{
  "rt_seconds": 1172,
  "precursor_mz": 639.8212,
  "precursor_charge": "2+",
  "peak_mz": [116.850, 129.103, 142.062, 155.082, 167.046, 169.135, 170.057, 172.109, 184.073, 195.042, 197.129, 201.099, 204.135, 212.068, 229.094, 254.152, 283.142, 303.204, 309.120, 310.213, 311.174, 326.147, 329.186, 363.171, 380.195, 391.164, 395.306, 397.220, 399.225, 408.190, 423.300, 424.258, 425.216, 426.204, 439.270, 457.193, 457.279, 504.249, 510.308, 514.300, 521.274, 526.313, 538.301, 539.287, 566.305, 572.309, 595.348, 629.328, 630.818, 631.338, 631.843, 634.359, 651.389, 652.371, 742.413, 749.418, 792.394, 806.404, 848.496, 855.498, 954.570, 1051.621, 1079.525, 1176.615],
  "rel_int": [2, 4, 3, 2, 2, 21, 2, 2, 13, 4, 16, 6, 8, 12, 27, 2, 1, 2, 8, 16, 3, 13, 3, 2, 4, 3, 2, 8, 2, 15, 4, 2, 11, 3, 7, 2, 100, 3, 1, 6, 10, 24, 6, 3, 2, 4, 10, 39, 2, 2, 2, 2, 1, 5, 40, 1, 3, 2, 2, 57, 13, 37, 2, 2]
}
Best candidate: QASSLYDPEIR [highly likely]
Calculated monoisotopic mass: 1277.6252 Da; Taxon: Acididesulfobacillus acetoxydans; Precursor neutral mass: 1277.628 Da; Order taken from the database: Q1-A2, S3-L5, P8-R11
Peak annotations: 172.109 is a(2), 514.300 is y(4), 629.328 is y(5), 630.818 is p-H2O++, 792.394 is y(6), 1079.525 is y(9)
Likely co-fragmented peptide: NNPVLIGDPGVGK (2+, m/z 640.36): 204.135 is y(2), 229.094 is b(2), 303.204 is y(3), 326.147 is b(3), 425.216 is b(4), 457.279 is y(5), 538.301 is b(5), 742.413 is y(8), 855.498 is y(9), 1051.621 is y(11)

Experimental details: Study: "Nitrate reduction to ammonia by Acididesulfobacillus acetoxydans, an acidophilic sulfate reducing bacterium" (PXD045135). The sample material stems from Acididesulfobacillus acetoxydans. Recorded for this sample: strain: DSM 29876; material: cells; medium: anoxic basal medium with glycerol and yeast extract; time: mid-exponential phase; treatment: sulfate as electron acceptor (20 mM sulfate). Protease for the digest: trypsin. These are HCD spectra acquired on Orbitrap Exploris 480.